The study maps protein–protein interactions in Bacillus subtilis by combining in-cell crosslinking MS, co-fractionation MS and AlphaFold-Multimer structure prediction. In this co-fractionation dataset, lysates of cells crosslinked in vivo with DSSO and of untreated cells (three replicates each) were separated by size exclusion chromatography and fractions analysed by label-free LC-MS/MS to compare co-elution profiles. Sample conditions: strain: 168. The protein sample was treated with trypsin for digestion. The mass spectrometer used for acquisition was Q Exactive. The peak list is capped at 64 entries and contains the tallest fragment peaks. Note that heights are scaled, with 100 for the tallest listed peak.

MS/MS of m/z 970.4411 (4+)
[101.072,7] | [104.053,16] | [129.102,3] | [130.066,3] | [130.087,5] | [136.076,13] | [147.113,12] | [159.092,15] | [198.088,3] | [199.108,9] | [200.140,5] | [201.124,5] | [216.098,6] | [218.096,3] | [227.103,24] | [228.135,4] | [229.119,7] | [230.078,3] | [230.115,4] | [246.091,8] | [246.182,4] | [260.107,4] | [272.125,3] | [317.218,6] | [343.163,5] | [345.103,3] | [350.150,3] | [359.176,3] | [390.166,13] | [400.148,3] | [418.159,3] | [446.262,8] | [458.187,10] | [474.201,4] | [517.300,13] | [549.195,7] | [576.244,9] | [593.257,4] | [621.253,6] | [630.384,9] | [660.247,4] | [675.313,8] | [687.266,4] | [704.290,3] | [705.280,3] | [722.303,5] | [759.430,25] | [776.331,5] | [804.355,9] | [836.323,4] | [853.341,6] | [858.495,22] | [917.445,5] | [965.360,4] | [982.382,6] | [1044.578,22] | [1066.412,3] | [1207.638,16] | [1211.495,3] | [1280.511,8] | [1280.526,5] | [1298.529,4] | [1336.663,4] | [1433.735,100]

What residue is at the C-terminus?
Lysine, symbol K.

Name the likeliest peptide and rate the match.
LDNDYTMETQSLMNIDSTNMQPEYWVEIAEAVK (confidence 99%)

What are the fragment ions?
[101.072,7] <immonium Q> | [104.053,16] <immonium M> | [129.102,3] <y1-H2O+> | [130.066,3] <?> | [130.087,5] <y1-NH3+> | [136.076,13] <immonium Y> | [147.113,12] <y1+> | [159.092,15] <immonium W> | [198.088,3] <internal-QS-H2O> | [199.108,9] <internal-PE-CO> | [200.140,5] <internal-NI-CO> | [201.124,5] <a2+> | [216.098,6] <internal-QS> | [218.096,3] <internal-MN-CO> | [227.103,24] <internal-PE> | [228.135,4] <internal-NI> | [229.119,7] <b2+> | [230.078,3] <internal-DN> | [230.115,4] <internal-TQ> | [246.091,8] <internal-MN> | [246.182,4] <y2+> | [260.107,4] <internal-MQ> | [272.125,3] <internal-AEA> | [317.218,6] <y3+> | [343.163,5] <b3+> | [345.103,3] <internal-DND> | [350.150,3] <internal-YW> | [359.176,3] <internal-LMN> | [390.166,13] <internal-PEY> | [400.148,3] <?> | [418.159,3] <internal-DSTN> | [446.262,8] <y4+> | [458.187,10] <b4+> | [474.201,4] <internal-MNID> | [517.300,13] <y5+> | [549.195,7] <?> | [576.244,9] <internal-PEYW> | [593.257,4] <a5+> | [621.253,6] <b5+> | [630.384,9] <y6+> | [660.247,4] <?> | [675.313,8] <internal-PEYWV> | [687.266,4] <?> | [704.290,3] <b6-H2O+> | [705.280,3] <b6-NH3+> | [722.303,5] <b6+> | [759.430,25] <y7+> | [776.331,5] <?> | [804.355,9] <internal-PEYWVE> | [836.323,4] <b7-NH3+> | [853.341,6] <b7+> | [858.495,22] <y8+> | [917.445,5] <?> | [965.360,4] <b8-NH3+> | [982.382,6] <b8+> | [1044.578,22] <y9+> | [1066.412,3] <b9-NH3+> | [1207.638,16] <y10+> | [1211.495,3] <b10+> | [1280.511,8] <b11-H2O+> | [1280.526,5] <?> | [1298.529,4] <b11+> | [1336.663,4] <?> | [1433.735,100] <y12+>